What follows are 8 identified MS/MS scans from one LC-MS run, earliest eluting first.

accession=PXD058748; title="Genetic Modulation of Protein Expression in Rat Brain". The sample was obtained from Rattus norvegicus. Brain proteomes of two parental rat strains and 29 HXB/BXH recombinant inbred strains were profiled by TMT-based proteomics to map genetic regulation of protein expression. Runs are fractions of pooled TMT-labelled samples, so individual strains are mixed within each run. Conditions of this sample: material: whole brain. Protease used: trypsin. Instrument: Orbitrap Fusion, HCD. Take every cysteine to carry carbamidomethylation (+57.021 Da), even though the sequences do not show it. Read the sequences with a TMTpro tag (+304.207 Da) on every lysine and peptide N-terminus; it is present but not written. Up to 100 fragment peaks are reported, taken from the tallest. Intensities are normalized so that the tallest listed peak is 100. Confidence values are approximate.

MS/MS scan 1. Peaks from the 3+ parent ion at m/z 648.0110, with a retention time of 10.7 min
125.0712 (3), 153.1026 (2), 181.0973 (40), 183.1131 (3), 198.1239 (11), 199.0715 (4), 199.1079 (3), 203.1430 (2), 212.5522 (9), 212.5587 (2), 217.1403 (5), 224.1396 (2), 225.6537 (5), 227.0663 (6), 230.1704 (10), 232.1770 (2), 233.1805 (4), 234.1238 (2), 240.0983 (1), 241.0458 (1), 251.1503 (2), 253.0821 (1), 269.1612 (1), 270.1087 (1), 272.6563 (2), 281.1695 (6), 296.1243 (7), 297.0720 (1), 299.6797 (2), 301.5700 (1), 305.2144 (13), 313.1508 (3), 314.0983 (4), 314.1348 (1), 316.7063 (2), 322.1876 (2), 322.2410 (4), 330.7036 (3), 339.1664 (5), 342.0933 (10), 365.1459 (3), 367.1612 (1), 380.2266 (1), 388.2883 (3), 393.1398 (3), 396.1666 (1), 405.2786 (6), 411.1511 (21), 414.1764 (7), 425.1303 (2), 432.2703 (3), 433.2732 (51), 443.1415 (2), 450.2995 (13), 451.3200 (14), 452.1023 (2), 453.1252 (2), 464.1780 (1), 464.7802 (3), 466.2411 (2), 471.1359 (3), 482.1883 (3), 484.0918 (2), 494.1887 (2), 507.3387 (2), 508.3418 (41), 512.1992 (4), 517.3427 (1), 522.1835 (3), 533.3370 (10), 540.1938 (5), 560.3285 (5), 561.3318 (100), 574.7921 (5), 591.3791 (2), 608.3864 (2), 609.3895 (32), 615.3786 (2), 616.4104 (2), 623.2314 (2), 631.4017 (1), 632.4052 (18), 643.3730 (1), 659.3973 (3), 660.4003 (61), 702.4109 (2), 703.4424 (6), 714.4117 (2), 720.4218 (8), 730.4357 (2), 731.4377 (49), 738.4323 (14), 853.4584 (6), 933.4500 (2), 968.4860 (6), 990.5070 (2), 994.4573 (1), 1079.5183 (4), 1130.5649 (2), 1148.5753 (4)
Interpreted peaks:
- 305.2144: cleaved tag
- 405.2786: a1
- 433.2732: b1
- 451.3200: y1
- 508.3418: y2
- 533.3370: a3
- 561.3318: b3
- 632.4052: a4
- 643.3730: b4-NH3
- 660.4003: b4
Rank 1: QAGVGELEACDGK
Assignment confidence: good

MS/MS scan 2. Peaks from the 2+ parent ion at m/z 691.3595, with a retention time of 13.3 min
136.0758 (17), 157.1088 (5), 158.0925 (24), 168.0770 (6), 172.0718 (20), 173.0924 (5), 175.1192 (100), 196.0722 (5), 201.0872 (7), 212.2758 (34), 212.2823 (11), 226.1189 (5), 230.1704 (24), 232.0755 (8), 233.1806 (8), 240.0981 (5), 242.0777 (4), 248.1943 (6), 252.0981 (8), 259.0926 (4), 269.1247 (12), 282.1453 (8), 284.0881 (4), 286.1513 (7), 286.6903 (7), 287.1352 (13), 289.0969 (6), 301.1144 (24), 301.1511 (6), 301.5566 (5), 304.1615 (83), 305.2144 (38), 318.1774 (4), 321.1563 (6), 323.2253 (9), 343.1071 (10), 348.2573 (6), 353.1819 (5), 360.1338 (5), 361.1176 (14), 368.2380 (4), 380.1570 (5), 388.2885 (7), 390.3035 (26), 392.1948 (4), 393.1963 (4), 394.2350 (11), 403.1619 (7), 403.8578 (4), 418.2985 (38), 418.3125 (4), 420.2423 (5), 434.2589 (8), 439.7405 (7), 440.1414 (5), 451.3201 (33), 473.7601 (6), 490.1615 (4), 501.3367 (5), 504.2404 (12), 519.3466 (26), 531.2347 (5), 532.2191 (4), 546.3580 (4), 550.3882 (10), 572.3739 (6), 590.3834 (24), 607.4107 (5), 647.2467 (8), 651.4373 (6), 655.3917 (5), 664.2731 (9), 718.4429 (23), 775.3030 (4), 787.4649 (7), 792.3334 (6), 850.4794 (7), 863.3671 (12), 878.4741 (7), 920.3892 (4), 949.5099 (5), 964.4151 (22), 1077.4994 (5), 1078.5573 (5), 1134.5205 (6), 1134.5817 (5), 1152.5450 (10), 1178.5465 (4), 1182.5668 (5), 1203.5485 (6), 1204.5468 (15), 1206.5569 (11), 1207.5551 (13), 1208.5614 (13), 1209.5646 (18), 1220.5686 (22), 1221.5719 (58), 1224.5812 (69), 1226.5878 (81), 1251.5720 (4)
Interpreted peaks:
- 157.1088: y1-H2O
- 158.0925: y1-NH3
- 175.1192: y1
- 286.1513: y2-H2O
- 287.1352: y2-NH3
- 301.1511: TAQ internal
- 304.1615: y2
- 305.2144: cleaved tag
- 343.1071: CAE-H2O internal
- 360.1338: AQC internal
- 361.1176: CAE internal
- 390.3035: a1
- 418.2985: b1
- 490.1615: CAEE internal
- 501.3367: b2-H2O
- 504.2404: y4
- 519.3466: b2
- 572.3739: b3-H2O
- 590.3834: b3
- 647.2467: y5-NH3
- 664.2731: y5
- 718.4429: b4
- 775.3030: y6-NH3
- 792.3334: y6
- 850.4794: a5
- 863.3671: y7
- 878.4741: b5
- 949.5099: b6
- 964.4151: y8
- 1078.5573: b7
Rank 1: LTAQCAEER
Assignment confidence: firm

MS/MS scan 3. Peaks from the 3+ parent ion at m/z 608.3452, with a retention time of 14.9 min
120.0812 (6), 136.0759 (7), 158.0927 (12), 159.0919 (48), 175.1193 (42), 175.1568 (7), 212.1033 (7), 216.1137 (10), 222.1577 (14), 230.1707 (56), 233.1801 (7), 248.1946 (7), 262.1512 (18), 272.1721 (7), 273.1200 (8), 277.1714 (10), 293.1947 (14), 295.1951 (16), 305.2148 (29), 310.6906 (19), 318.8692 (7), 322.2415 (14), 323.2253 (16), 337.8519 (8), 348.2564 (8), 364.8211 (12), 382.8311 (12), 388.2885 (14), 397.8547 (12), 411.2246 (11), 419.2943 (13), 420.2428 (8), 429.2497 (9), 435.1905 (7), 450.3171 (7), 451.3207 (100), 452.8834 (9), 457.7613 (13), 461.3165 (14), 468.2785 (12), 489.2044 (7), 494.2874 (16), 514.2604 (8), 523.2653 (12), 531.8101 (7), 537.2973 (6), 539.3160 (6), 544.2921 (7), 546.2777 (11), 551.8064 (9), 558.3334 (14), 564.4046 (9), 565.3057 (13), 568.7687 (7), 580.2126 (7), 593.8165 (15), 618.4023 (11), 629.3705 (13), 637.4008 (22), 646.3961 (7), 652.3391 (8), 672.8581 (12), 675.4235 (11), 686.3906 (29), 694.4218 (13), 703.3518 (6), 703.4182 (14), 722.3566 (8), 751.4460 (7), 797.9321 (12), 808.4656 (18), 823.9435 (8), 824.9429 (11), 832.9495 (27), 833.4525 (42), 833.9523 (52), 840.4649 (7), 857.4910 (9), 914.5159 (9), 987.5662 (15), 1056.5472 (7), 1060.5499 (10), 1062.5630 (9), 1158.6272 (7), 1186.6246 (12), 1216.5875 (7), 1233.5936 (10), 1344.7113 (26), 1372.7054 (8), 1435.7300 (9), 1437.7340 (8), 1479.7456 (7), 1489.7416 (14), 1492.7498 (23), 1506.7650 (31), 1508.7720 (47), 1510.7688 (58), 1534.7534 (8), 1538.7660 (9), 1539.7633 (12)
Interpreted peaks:
- 159.0919: imm W
- 212.1033: GPG internal
- 273.1200: GGTG internal
- 305.2148: cleaved tag
- 310.6906: y2-NH3(2+)
- 420.2428: b7-H2O(2+)
- 429.2497: b7(2+)
- 451.3207: y1
- 457.7613: b8(2+)
- 461.3165: b1
- 551.8064: y9-H2O(2+)
- 558.3334: b3-NH3
- 565.3057: b11(2+)
- 593.8165: b12(2+)
- 618.4023: a4
- 629.3705: b4-NH3
- 637.4008: y2
- 646.3961: b4
- 672.8581: y13-H2O(2+)
- 675.4235: a5
- 686.3906: b5-NH3
- 694.4218: y3
- 703.4182: b5
- 751.4460: y4
- 808.4656: y5
- 840.4649: b7-NH3
- 857.4910: b7
- 914.5159: b8
- 1158.6272: a12
- 1186.6246: b12
- 1344.7113: y13-H2O
- 1372.7054: b13
Rank 1: RGGAGPGGTGGGWK
Assignment confidence: firm

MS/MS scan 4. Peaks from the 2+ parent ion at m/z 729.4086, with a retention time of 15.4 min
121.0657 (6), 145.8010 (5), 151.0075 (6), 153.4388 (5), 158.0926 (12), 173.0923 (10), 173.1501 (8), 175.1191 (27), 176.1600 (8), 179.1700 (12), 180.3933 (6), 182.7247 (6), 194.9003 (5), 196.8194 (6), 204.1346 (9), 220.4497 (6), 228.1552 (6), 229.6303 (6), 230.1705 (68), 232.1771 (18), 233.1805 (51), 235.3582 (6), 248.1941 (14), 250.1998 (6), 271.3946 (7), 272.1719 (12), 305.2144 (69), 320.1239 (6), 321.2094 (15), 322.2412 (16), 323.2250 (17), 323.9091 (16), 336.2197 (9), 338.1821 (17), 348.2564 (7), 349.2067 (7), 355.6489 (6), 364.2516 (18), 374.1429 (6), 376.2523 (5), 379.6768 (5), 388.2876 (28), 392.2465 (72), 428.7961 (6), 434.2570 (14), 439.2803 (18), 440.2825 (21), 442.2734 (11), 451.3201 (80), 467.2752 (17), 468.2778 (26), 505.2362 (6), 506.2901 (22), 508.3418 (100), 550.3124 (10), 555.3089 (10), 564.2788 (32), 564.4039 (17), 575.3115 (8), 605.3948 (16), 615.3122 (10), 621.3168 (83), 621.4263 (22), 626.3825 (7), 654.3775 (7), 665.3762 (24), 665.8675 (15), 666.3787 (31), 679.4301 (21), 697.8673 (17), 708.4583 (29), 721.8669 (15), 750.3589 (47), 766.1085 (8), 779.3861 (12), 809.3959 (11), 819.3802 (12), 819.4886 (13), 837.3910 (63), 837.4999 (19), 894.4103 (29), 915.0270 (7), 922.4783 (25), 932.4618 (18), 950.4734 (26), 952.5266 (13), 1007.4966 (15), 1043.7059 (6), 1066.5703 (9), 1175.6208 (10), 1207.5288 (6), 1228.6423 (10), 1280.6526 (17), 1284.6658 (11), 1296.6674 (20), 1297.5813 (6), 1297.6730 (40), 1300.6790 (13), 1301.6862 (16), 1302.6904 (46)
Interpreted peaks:
- 305.2144: cleaved tag
- 364.2516: a1
- 392.2465: b1
- 451.3201: y1
- 506.2901: b2
- 508.3418: y2
- 621.3168: b3
- 621.4263: y3
- 708.4583: y4
- 750.3589: b4
- 809.3959: a5
- 819.3802: b5-H2O
- 819.4886: y5-H2O
- 837.3910: b5
- 837.4999: y5
- 922.4783: a6
- 932.4618: b6-H2O
- 950.4734: b6
- 952.5266: y6
- 1007.4966: b7
- 1066.5703: y7
Rank 1: SNDESIGK
Assignment confidence: firm

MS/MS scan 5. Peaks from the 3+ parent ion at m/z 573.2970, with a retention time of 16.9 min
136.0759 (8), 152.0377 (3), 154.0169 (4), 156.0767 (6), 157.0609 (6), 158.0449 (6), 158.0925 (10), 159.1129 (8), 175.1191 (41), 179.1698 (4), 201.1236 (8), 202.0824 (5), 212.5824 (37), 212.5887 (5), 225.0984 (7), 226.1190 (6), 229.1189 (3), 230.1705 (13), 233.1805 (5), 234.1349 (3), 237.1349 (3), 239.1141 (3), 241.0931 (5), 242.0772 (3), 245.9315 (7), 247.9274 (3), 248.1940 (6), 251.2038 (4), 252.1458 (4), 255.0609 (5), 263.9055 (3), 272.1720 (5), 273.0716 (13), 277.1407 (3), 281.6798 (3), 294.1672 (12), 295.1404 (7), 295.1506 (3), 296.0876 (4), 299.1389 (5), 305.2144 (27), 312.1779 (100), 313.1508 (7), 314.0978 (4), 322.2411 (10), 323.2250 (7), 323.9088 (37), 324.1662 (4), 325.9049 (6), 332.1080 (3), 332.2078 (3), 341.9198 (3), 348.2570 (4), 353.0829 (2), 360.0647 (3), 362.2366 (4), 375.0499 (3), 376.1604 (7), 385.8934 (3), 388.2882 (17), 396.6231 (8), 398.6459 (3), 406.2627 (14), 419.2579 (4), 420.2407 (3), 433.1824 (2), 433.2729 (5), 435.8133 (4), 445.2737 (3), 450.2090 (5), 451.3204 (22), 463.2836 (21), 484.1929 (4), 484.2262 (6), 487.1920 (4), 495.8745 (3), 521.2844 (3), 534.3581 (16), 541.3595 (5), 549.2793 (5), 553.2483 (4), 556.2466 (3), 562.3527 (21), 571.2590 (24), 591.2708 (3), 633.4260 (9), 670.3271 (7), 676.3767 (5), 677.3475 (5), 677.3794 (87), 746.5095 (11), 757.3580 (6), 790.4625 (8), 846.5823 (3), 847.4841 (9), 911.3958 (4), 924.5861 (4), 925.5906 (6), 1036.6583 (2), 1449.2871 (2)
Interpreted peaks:
- 158.0925: y1-NH3
- 175.1191: y1
- 201.1236: DL-CO internal
- 202.0824: NS internal
- 229.1189: DL internal
- 294.1672: y2-H2O
- 295.1506: y2-NH3
- 305.2144: cleaved tag
- 312.1779: y2
- 406.2627: b1
- 445.2737: b2-H2O
- 463.2836: b2
- 484.2262: y4
- 534.3581: a3
- 553.2483: y5-H2O
- 562.3527: b3
- 571.2590: y5
- 670.3271: y6
- 677.3794: b4
- 757.3580: y7
- 790.4625: b5
- 847.4841: b6
- 911.3958: y9-NH3
Rank 1: TGVDLGNSVSGDHR
Assignment confidence: firm

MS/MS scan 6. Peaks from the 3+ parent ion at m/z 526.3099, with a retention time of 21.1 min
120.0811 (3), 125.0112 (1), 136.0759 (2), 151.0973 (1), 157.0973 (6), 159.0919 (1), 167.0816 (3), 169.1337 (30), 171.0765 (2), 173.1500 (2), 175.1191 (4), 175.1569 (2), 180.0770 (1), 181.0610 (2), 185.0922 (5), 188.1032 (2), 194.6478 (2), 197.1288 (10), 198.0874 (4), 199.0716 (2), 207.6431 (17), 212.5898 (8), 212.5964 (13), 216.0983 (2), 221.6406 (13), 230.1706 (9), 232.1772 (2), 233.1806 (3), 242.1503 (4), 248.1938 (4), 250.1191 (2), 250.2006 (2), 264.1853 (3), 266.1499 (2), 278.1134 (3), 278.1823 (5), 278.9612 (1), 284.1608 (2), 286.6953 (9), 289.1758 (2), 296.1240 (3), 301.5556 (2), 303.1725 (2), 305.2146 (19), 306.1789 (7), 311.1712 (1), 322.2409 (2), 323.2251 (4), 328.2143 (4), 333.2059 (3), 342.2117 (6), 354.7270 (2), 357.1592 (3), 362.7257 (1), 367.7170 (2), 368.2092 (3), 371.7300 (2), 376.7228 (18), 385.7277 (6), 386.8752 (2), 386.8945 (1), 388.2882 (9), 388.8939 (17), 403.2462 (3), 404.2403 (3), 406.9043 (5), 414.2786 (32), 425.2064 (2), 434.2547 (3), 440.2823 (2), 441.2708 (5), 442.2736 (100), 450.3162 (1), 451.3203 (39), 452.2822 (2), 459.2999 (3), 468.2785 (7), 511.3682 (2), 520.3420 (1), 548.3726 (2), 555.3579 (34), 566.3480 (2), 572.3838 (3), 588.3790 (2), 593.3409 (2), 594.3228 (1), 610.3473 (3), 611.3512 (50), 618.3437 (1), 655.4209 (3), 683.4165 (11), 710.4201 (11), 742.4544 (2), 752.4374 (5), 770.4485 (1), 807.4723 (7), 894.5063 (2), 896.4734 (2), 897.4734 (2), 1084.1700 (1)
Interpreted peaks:
- 157.0973: SP-CO internal
- 167.0816: SP-H2O internal
- 169.1337: PV-CO internal
- 185.0922: SP internal
- 188.1032: QS-CO internal
- 197.1288: PV internal
- 198.0874: QS-H2O internal
- 216.0983: QS internal
- 221.6406: b1(2+)
- 242.1503: LQ internal
- 266.1499: SPV-H2O internal
- 278.1823: b2(2+)
- 284.1608: SPV internal
- 305.2146: cleaved tag
- 306.1789: y2(2+)
- 333.2059: b3-H2O(2+)
- 342.2117: b3(2+)
- 357.1592: PVC internal
- 376.7228: b4-H2O(2+)
- 385.7277: b4(2+)
- 404.2403: y4(2+)
- 414.2786: a1
- 434.2547: b5(2+)
- 442.2736: b1
- 451.3203: y1
- 555.3579: b2
- 593.3409: y2-H2O
- 594.3228: y2-NH3
- 611.3512: y2
- 655.4209: a3
- 683.4165: b3
- 710.4201: y3
- 742.4544: a4
- 752.4374: b4-H2O
- 770.4485: b4
- 807.4723: y4
- 894.5063: y5
Rank 1: HLQSPVCK
Assignment confidence: firm

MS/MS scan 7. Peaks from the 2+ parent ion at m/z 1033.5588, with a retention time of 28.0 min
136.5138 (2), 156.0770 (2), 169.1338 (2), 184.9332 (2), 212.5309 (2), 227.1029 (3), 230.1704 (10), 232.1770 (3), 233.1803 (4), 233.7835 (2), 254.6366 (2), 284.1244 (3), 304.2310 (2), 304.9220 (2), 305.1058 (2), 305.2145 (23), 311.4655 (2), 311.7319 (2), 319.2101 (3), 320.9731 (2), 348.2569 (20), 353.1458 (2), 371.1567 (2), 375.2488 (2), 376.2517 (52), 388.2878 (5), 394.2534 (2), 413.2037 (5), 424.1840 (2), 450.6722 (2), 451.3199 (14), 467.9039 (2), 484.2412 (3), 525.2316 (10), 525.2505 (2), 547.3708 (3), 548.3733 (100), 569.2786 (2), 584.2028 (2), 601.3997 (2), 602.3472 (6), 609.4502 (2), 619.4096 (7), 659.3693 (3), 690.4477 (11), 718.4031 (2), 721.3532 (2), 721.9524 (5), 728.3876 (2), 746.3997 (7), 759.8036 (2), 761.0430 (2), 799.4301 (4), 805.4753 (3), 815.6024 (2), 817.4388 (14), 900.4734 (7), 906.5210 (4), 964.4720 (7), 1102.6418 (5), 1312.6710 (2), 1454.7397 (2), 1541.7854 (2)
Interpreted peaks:
- 227.1029: PE internal
- 284.1244: PEG internal
- 305.2145: cleaved tag
- 348.2569: a1
- 371.1567: PEGS internal
- 376.2517: b1
- 413.2037: PVTD internal
- 451.3199: y1
- 484.2412: PVTDA internal
- 548.3733: y2
- 601.3997: y3-H2O
- 602.3472: b3
- 619.4096: y3
- 659.3693: b4
- 690.4477: y4
- 718.4031: a5
- 728.3876: b5-H2O
- 746.3997: b5
- 799.4301: b6-H2O
- 805.4753: y5
- 817.4388: b6
- 900.4734: b7-CH4SO
- 906.5210: y6
- 964.4720: b7
- 1102.6418: y8
- 1312.6710: b11-CH4SO
- 1454.7397: b13-CH4SO
Rank 1: APEGSAM[Oxidation]PVTDAAPK
Assignment confidence: firm

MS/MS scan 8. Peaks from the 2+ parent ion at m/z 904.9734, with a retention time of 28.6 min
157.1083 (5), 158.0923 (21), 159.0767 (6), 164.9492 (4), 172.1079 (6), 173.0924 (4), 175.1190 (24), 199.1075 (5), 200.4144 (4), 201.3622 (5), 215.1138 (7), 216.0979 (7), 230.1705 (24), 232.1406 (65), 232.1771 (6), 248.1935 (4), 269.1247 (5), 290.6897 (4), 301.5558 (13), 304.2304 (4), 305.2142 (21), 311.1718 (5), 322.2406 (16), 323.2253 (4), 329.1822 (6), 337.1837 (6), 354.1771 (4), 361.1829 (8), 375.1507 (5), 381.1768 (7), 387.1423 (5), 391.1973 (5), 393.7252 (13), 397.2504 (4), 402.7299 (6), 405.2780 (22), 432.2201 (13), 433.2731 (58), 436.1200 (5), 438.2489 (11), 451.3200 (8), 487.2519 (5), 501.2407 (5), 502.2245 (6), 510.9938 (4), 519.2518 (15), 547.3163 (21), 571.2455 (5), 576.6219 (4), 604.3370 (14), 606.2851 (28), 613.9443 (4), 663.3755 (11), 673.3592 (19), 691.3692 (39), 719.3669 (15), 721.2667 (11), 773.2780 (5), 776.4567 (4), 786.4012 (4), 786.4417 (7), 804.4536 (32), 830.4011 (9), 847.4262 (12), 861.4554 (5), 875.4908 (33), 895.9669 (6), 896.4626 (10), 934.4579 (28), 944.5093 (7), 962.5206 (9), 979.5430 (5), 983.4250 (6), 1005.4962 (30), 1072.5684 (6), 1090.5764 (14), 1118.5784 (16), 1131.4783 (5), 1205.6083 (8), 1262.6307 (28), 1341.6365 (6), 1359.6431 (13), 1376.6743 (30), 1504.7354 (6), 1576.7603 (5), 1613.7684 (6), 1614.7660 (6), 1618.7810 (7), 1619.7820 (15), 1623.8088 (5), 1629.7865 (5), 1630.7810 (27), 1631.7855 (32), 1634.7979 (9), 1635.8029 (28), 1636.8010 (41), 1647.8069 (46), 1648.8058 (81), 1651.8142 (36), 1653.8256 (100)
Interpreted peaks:
- 157.1083: y1-H2O
- 158.0923: y1-NH3
- 159.0767: AS internal
- 175.1190: y1
- 215.1138: y2-NH3
- 216.0979: SQ internal
- 232.1406: y2
- 305.2142: cleaved tag
- 311.1718: SQI-H2O internal
- 329.1822: SQI internal
- 361.1829: y3
- 375.1507: SSAE internal
- 405.2780: a1
- 432.2201: y4
- 433.2731: b1
- 501.2407: y5-H2O
- 502.2245: y5-NH3
- 519.2518: y5
- 547.3163: b2
- 604.3370: b3
- 606.2851: y6
- 663.3755: a4
- 673.3592: b4-H2O
- 691.3692: b4
- 719.3669: y7
- 776.4567: a5
- 786.4417: b5-H2O
- 804.4536: b5
- 830.4011: y8-NH3
- 847.4262: y8
- 875.4908: b6
- 895.9669: precursor-H2O(2+)
- 896.4626: precursor-NH3(2+)
- 934.4579: y9
- 944.5093: b7-H2O
- 962.5206: b7
- 1005.4962: y10
- 1072.5684: b8-H2O
- 1090.5764: b8
- 1118.5784: y11
- 1205.6083: y12
- 1262.6307: y13
- 1359.6431: y14-NH3
- 1376.6743: y14
Rank 1: QNGSLASQISSAEGR
Assignment confidence: firm